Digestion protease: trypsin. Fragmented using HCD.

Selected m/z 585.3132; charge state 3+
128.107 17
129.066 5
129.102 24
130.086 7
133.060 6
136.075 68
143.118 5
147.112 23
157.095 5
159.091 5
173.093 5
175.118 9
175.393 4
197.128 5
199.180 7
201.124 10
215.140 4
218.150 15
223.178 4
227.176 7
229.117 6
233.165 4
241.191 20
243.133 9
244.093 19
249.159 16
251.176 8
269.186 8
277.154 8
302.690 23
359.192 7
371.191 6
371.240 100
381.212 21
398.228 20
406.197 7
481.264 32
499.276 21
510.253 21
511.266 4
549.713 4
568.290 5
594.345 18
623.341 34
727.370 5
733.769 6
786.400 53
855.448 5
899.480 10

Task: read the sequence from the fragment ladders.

The neutral mass calculated from the precursor m/z 585.3132 and charge 3+ is 1752.918 Da.

Series: y; read from: C-terminus; start: water plus a proton (19.018):
y1 147.112: +128.094 = K
y2 218.150: +71.038 = A
y3 381.212: +163.062 = Y
y4 510.253: +129.041 = E
y5 623.341: +113.088 = L/I
y6 786.400: +163.059 = Y
y7 899.480: +113.080 = L/I
MH+ exceeds the last y ion by 854.45, corresponding to a gap (residues unknown)

For the b series, read from the N-terminus and start from a proton (1.007):
b? 269.186: +268.179 = a gap (residues unknown)
b? 398.228: +129.042 = E
b? 499.276: +101.048 = T
b? 855.448: +356.172 = a gap (residues unknown)

What the steps support is [268.179]ET[356.172]LYLEYAK; they leave the rest open. L = Leu or Ile.

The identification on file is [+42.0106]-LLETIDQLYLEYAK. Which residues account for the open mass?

Gap 268.179 -> [+42.0106]-LL (268.179)
Gap 356.172 -> IDQ (356.170)
Its calculated mass is 1752.919 Da, and the precursor gives 1752.918.

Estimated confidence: very strong, 99%
Ion assignments:
136.08 → imm. Y
786.40 → y(6)
623.34 → y(5)
481.26 → b(4)-18
129.10 → y(1)-18
147.11 → y(1)
510.25 → y(4)
381.21 → y(3)
499.28 → b(4)
398.23 → b(3)
241.19 → a(2)
244.09 → internal DQ
594.35 → b(5)-18
128.11 → a(1)
249.16 → internal LY-28
218.15 → y(2)
201.12 → y(2)-17
899.48 → y(7)
243.13 → internal LE
269.19 → b(2)
277.15 → internal LY
251.18 → b(2)-18
130.09 → y(1)-17
406.20 → internal YLE
229.12 → internal ID
855.45 → b(7)
197.13 → internal TI-18
215.14 → internal TI